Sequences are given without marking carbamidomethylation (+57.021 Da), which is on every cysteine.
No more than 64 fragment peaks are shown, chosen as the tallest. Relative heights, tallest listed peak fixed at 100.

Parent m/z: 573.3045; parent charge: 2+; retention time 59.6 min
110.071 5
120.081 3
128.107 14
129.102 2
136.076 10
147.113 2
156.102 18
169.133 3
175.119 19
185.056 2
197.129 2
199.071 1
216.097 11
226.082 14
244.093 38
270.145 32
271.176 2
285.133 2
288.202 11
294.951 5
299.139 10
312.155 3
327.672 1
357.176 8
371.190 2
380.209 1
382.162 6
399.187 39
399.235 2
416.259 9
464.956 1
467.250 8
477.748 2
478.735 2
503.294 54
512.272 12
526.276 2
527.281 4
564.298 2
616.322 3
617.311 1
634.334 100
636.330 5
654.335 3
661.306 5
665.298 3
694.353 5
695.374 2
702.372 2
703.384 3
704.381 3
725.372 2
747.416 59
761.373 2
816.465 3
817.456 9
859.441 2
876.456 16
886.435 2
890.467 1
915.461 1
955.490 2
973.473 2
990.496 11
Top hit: [Acetyl]-LNELMSQIR, probability 99%
Modified residues: acetylation on the N-terminus
Calculated monoisotopic mass: 1144.5910 Da
Error: +3.0 ppm
Share of listed intensity explained: 80%
Cleavages seen: 8 of 8
Protein match: Nucleoporin p54 (NUP54, Q7Z3B4)
Measured neutral mass: 1144.594 Da
Residues whose order the peaks leave open: none
Annotated peaks:
110.071 5 n/a
120.081 3 n/a
128.107 14 a1
129.102 2 n/a
136.076 10 n/a
147.113 2 n/a
156.102 18 b1
169.133 3 n/a
175.119 19 y1
185.056 2 n/a
197.129 2 n/a
199.071 1 n/a
216.097 11 internal SQ
226.082 14 internal NE-H2O
244.093 38 internal NE
270.145 32 b2
271.176 2 y2-NH3
285.133 2 n/a
288.202 11 y2
294.951 5 n/a
299.139 10 n/a
312.155 3 n/a
327.672 1 n/a
357.176 8 internal NEL
371.190 2 a3
380.209 1 n/a
382.162 6 b3-NH3
399.187 39 b3
399.235 2 y3-NH3
416.259 9 y3
464.956 1 n/a
467.250 8 n/a
477.748 2 n/a
478.735 2 n/a
503.294 54 y4
512.272 12 b4
526.276 2 n/a
527.281 4 n/a
564.298 2 precursor-H2O(2+)
616.322 3 y5-H2O
617.311 1 y5-NH3
634.334 100 y5
636.330 5 n/a
654.335 3 n/a
661.306 5 n/a
665.298 3 n/a
694.353 5 n/a
695.374 2 n/a
702.372 2 n/a
703.384 3 n/a
704.381 3 n/a
725.372 2 n/a
747.416 59 y6
761.373 2 n/a
816.465 3 n/a
817.456 9 n/a
859.441 2 y7-NH3
876.456 16 y7
886.435 2 n/a
890.467 1 n/a
915.461 1 n/a
955.490 2 n/a
973.473 2 y8-NH3
990.496 11 y8

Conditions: Organism(s): Homo sapiens. Proteolysis was carried out with trypsin. The technique used to fragment the peptides was HCD.